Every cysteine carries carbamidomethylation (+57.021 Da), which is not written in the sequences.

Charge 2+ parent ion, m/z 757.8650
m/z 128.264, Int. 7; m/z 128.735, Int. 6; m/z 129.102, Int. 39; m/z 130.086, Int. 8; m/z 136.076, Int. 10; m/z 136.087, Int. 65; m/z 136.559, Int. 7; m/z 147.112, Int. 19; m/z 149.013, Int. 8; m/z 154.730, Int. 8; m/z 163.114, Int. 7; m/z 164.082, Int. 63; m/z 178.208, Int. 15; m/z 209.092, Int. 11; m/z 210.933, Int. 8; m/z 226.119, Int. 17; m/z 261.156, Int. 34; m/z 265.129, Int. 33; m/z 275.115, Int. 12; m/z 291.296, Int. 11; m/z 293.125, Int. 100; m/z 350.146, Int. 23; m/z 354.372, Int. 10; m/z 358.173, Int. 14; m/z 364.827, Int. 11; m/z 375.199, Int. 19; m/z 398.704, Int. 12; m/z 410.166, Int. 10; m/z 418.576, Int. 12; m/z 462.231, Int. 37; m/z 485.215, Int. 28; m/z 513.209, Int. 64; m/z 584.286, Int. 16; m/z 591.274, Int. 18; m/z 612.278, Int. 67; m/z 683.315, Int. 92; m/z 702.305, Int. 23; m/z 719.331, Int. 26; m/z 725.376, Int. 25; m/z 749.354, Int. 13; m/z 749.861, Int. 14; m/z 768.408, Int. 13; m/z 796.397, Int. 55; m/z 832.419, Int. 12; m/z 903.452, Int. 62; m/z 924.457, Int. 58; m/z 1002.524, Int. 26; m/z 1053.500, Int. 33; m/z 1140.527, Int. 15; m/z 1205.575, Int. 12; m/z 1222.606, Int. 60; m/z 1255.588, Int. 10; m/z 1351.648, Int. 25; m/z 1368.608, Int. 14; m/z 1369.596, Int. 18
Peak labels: 129.10: y1-H2O | 130.09: y1-NH3 | 136.08: imm Y | 136.09: a1 | 147.11: y1 | 164.08: b1 | 261.16: y2 | 265.13: a2 | 275.12: b2-H2O | 293.13: b2 | 350.15: b3 | 358.17: y3-NH3 | 375.20: y3 | 398.70: b7^2 | 462.23: y4 | 485.22: a4 | 513.21: b4 | 584.29: a5 | 591.27: y5 | 612.28: b5 | 683.32: b6 | 702.31: y6-NH3 | 719.33: y6 | 749.35: p-NH3^2 | 749.86: p-NH3^2 13C | 768.41: a7 | 796.40: b7 | 832.42: y7 | 903.45: y8 | 924.46: b8 | 1002.52: y9 | 1053.50: b9 | 1140.53: b10 | 1205.58: y11-NH3 | 1222.61: y11 | 1351.65: y12 | 1368.61: b12
Call: (+26)-HEGYVALQESNNK
Conf.: very likely
Precursor mass error: -0.4 ppm | Share of listed intensity explained: 86% | Cleavages seen: 12 of 12 | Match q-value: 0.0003 | Neutral mass: 1513.715 Da | Order not shown by the fragments: none

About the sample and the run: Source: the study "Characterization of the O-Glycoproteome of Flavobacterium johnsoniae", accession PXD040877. The sample analysed here came from Flavobacterium johnsoniae UW101. Digestion enzyme: trypsin. MS/MS acquired on Orbitrap Fusion Lumos.